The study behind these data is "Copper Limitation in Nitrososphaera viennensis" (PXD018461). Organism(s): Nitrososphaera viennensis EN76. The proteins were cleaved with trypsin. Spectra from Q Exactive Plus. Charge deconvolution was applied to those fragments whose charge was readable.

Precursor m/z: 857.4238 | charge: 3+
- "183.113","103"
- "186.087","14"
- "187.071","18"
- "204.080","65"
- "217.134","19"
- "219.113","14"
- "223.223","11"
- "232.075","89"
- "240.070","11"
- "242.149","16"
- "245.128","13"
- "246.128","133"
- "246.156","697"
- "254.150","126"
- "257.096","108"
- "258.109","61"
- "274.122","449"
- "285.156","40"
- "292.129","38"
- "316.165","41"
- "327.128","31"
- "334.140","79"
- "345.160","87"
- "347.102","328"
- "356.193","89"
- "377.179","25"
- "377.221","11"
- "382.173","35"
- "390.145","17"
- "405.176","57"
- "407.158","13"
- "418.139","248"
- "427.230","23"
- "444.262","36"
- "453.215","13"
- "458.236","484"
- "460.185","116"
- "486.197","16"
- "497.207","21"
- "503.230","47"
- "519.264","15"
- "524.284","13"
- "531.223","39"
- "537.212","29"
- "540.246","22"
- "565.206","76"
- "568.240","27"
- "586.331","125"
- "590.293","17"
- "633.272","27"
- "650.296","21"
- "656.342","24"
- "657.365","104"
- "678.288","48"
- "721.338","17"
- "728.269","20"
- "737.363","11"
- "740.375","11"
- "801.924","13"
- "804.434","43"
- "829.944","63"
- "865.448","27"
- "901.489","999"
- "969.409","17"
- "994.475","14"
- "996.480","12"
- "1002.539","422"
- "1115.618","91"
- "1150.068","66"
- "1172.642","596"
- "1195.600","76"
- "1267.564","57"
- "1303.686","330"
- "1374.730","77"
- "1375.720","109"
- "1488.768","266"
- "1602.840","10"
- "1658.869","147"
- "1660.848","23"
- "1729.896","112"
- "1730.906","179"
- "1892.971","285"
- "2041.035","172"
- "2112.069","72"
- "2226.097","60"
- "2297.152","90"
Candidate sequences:
#1 IC[Carbamidomethyl]ADAFYAGLNAMGLTPFAKPDAR (99%)
Elemental formula: C115H176N30O33S2 | Mass error: +1.5 ppm | Matched intensity: 85% | Cleavages seen: 20 of 23 | Protein: Uncharacterized aminotransferase OR putativesoluble hydrogenase, small subunit (NVIE_011960, A0A060HFQ8)
Labelled peaks:
| m/z | ion |
|---|---|
| 186.09 | internal NA |
| 187.07 | internal AD |
| 204.08 | internal C[Carbamidomethyl]A-CO |
| 217.13 | internal PF-CO |
| 219.11 | internal AF |
| 232.08 | internal C[Carbamidomethyl]A |
| 242.15 | internal AGL |
| 245.13 | internal PF |
| 246.13 | a2 |
| 246.16 | y2 |
| 258.11 | internal ADA |
| 274.12 | b2 |
| 285.16 | y5-NH3(2+) |
| 292.13 | internal YAG |
| 316.17 | internal PFA |
| 334.14 | internal DAF |
| 345.16 | b3 |
| 347.10 | internal C[Carbamidomethyl]AD |
| 356.19 | internal AGLN |
| 382.17 | internal AFY |
| 405.18 | internal ADAF |
| 418.14 | internal C[Carbamidomethyl]ADA |
| 444.26 | internal PFAK |
| 453.22 | internal AFYA |
| 458.24 | y4 |
| 460.19 | b4 |
| 497.21 | internal DAFY |
| 503.23 | a5 |
| 531.22 | b5 |
| 586.33 | y5 |
| 650.30 | a6 |
| 656.34 | internal PFAKPD |
| 657.37 | y6 |
| 678.29 | b6 |
| 804.43 | y7 |
| 829.94 | y16(2+) |
| 865.45 | y17(2+) |
| 901.49 | y8 |
| 969.41 | b9 |
| 1002.54 | y9 |
| 1115.62 | y10 |
| 1172.64 | y11 |
| 1267.56 | b12 |
| 1303.69 | y12 |
| 1374.73 | y13 |
| 1488.77 | y14 |
| 1658.87 | y16 |
| 1729.90 | y17 |
| 1730.91 | y17 M+1 |
| 1892.97 | y18 |
| 2226.10 | y21 |
| 2297.15 | y22 |